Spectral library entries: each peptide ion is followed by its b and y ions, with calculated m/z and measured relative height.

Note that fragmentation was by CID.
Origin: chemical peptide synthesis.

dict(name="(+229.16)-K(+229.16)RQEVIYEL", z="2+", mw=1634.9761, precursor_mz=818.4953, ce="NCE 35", msms=[
    (500.819, 21.00, "b_4^2"),
    (550.353, 17.00, "b_5^2"),
    (587.428, 5.00, "b_1"),
    (606.895, 37.01, "b_6^2"),
    (688.427, 48.00, "b_7^2"),
    (743.529, 3.00, "b_2"),
    (752.948, 100.00, "b_8^2"),
    (1000.630, 2.00, "b_4"),
    (1049.563, 2.00, "y_8"),
    (1099.699, 2.00, "b_5"),
    (1212.783, 3.00, "b_6"),
    (1375.846, 1.00, "b_7")
])

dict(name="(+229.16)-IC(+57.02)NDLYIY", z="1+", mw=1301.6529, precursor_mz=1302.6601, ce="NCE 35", msms=[
    (503.285, 3.00, "b_2"),
    (617.328, 3.00, "b_3"),
    (732.355, 50.98, "b_4"),
    (845.439, 36.01, "b_5"),
    (1008.502, 93.99, "b_6"),
    (1121.586, 100.00, "b_7")
])

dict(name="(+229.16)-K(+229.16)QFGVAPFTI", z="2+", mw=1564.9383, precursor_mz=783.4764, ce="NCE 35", msms=[
    (233.150, 1.00, "y_2"),
    (380.218, 1.00, "y_3"),
    (477.271, 21.00, "y_4"),
    (509.826, 42.99, "b_5^2"),
    (545.345, 96.00, "b_6^2"),
    (548.308, 10.00, "y_5"),
    (587.428, 6.00, "b_1"),
    (593.871, 15.00, "b_7^2"),
    (667.405, 73.00, "b_8^2"),
    (704.398, 13.00, "y_7"),
    (715.487, 5.00, "b_2"),
    (717.929, 79.98, "b_9^2"),
    (851.466, 1.00, "y_8"),
    (862.555, 7.00, "b_3"),
    (919.577, 6.00, "b_4"),
    (979.525, 1.00, "y_9"),
    (1018.645, 38.99, "b_5"),
    (1089.682, 100.00, "b_6"),
    (1333.803, 2.00, "b_8")
])

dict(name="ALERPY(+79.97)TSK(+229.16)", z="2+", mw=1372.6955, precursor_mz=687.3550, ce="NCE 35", msms=[
    (314.171, 1.00, "b_3"),
    (376.276, 8.00, "y_1"),
    (452.723, 13.00, "y_5^2"),
    (463.308, 5.00, "y_2"),
    (470.272, 60.01, "b_4"),
    (530.773, 64.99, "y_6^2"),
    (564.355, 5.00, "y_3"),
    (595.294, 3.00, "y_7^2"),
    (651.836, 6.00, "y_8^2"),
    (807.385, 4.00, "y_4"),
    (904.438, 100.00, "y_5"),
    (998.434, 2.00, "b_8")
])

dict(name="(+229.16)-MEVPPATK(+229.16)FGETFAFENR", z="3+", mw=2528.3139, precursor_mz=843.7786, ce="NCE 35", msms=[
    (289.162, 7.00, "y_2"),
    (361.211, 8.00, "b_1"),
    (418.204, 2.00, "y_3"),
    (442.717, 1.00, "y_7^2"),
    (490.253, 49.00, "b_2"),
    (507.238, 1.00, "y_8^2"),
    (535.749, 1.00, "y_9^2"),
    (565.273, 4.00, "y_4"),
    (589.322, 31.01, "b_3"),
    (609.283, 2.00, "y_10^2"),
    (636.310, 5.00, "y_5"),
    (656.889, 12.00, "b_8^2"),
    (686.374, 10.00, "b_4"),
    (730.423, 15.00, "b_9^2"),
    (758.934, 7.00, "b_10^2"),
    (783.427, 14.00, "b_5"),
    (787.912, 12.00, "y_11^2"),
    (823.455, 18.99, "b_11^2"),
    (854.464, 2.00, "b_6"),
    (873.954, 8.00, "y_13^2"),
    (884.426, 13.00, "y_7"),
    (922.481, 15.00, "y_14^2"),
    (947.513, 9.00, "b_13^2"),
    (955.512, 3.00, "b_7"),
    (971.007, 100.00, "y_15^2"),
    (983.031, 10.00, "b_14^2"),
    (1013.469, 3.00, "y_8"),
    (1020.541, 24.00, "y_16^2"),
    (1056.566, 10.00, "b_15^2"),
    (1070.490, 11.00, "y_9"),
    (1085.062, 6.00, "y_17^2"),
    (1121.087, 17.00, "b_16^2"),
    (1178.108, 11.00, "b_17^2"),
    (1217.559, 9.00, "y_10"),
    (1312.770, 5.00, "b_8"),
    (1843.954, 1.00, "y_14"),
    (1941.007, 1.00, "y_15")
])

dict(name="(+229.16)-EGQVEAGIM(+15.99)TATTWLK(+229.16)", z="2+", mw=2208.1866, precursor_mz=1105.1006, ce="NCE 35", msms=[
    (359.213, 16.66, "b_1"),
    (376.276, 33.33, "y_1"),
    (489.360, 33.33, "y_2"),
    (544.293, 50.00, "b_3"),
    (643.361, 50.00, "b_4"),
    (675.439, 33.33, "y_3"),
    (772.404, 100.00, "b_5"),
    (776.487, 33.33, "y_4"),
    (843.441, 66.65, "b_6"),
    (877.534, 50.00, "y_5"),
    (900.462, 66.65, "b_7"),
    (948.572, 33.33, "y_6"),
    (1013.547, 83.35, "b_8"),
    (1049.619, 50.00, "y_7"),
    (1160.582, 33.33, "b_9"),
    (1196.655, 33.33, "y_8"),
    (1332.667, 16.66, "b_11"),
    (1366.760, 33.33, "y_10"),
    (1437.797, 33.33, "y_11"),
    (1566.840, 16.66, "y_12"),
    (1833.925, 33.33, "b_15")
])

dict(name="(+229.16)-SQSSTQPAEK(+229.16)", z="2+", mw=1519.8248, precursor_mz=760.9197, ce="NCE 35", msms=[
    (317.202, 3.53, "b_1"),
    (376.276, 39.99, "y_1"),
    (445.261, 2.35, "b_2"),
    (505.318, 16.47, "y_2"),
    (532.293, 24.71, "b_3"),
    (576.355, 14.12, "y_3"),
    (602.822, 9.41, "y_9^2"),
    (619.325, 9.41, "b_4"),
    (673.408, 100.00, "y_4"),
    (720.373, 16.47, "b_5"),
    (801.467, 4.71, "y_5"),
    (848.431, 75.29, "b_6"),
    (902.514, 8.23, "y_6"),
    (945.484, 4.71, "b_7"),
    (989.547, 11.77, "y_7"),
    (1016.521, 15.30, "b_8"),
    (1076.578, 15.30, "y_8"),
    (1145.564, 29.42, "b_9"),
    (1204.637, 4.71, "y_9")
])